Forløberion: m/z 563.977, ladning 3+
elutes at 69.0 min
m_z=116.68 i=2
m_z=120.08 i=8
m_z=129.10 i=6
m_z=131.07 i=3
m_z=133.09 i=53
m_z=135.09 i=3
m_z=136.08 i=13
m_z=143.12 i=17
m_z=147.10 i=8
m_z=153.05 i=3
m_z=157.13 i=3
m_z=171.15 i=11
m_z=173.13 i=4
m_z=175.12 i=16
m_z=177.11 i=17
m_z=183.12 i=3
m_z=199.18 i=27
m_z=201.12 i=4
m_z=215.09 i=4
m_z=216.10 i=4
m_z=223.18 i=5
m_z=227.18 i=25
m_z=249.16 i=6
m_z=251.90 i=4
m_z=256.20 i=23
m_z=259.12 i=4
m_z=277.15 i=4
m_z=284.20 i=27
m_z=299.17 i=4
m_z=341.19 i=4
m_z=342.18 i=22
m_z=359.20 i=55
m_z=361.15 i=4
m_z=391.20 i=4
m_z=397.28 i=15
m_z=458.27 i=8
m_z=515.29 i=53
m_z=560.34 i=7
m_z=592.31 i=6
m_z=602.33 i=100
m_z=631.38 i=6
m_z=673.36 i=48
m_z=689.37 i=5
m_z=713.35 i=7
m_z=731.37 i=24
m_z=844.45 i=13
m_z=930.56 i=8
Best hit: (cam)-LLIYAASDLASGVPSR (favoured, 70%)
Measured neutral mass: 1688.909 Da
Peak assignments:
175.12	y1 +R
359.20	y3 +PS
458.27	y4 +V
515.29	y5 +G
602.33	y6 +S
673.36	y7 +A
284.20	b2 +(cam)-LL
397.28	b3 +I
560.34	b4 +Y
631.38	b5 +A
341.19	y3-H2O
342.18	y3-NH3
143.12	a1
256.20	a2
199.18	internal LI-CO
216.10	internal ASG
227.18	internal LI
249.16	internal IY-CO
277.15	internal IY
136.08	imm. Y

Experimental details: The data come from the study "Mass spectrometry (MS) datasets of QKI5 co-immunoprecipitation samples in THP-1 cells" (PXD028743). Sample organism: Homo sapiens. Recorded for this sample: strain: THP-1; material: nuclear lysate; treatment: IgG control immunoprecipitation. Digestion enzyme: trypsin. MS/MS on Q Exactive, fragmentation by HCD.